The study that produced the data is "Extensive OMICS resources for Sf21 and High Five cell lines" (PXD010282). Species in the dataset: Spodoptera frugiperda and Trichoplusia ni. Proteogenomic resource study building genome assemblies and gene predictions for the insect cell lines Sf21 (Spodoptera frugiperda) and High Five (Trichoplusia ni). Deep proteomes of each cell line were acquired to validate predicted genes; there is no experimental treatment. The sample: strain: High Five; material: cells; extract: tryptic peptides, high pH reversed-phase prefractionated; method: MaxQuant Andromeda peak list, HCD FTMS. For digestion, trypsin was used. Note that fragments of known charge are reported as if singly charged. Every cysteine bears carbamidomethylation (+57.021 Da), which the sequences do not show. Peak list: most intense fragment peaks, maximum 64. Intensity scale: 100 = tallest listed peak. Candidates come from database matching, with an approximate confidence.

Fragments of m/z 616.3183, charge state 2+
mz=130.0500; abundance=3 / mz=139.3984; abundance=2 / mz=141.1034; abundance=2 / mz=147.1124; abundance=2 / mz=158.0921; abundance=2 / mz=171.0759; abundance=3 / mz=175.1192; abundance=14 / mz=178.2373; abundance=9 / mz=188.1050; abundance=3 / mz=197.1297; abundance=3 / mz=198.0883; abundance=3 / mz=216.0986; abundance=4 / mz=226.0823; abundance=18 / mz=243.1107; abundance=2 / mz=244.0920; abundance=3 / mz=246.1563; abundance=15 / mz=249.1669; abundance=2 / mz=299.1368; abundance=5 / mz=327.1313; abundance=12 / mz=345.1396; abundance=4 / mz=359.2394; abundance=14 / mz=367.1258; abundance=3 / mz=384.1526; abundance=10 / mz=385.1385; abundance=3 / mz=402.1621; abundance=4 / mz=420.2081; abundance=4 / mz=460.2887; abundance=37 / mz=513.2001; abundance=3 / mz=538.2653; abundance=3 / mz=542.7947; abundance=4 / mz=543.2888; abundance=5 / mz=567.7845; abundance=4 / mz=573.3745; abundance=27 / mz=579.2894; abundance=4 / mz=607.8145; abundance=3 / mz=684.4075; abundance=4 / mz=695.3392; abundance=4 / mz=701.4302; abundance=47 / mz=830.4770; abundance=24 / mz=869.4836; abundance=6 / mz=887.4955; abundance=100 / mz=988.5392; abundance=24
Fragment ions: y1 175.12, y2 246.16, y6 701.43, y7 830.48, y8 887.50, y9 988.54, b2 244.09, b3 345.14, b4 402.16, y1-NH3 158.09, y6-NH3 684.41, y8-H2O 869.48, y10-H2O^2 542.79, y10-NH3^2 543.29, b2-H2O 226.08, b3-H2O 327.13, b4-H2O 384.15, b4-NH3 385.14, a2 216.10
Shortlist:
#1 ENTGELVDKAR, confident, 99%
Molecular formula: C50H86N16O20 | Theoretical neutral mass: 1230.6204 Da | Precursor mass error: +1.3 ppm | Backbone bonds with an ion: 6 of 10 | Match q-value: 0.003 | Taxon: Trichoplusia ni | Cleavage: one end was not made by the enzyme | Residues whose order the peaks leave open: E1-N2, L6-K9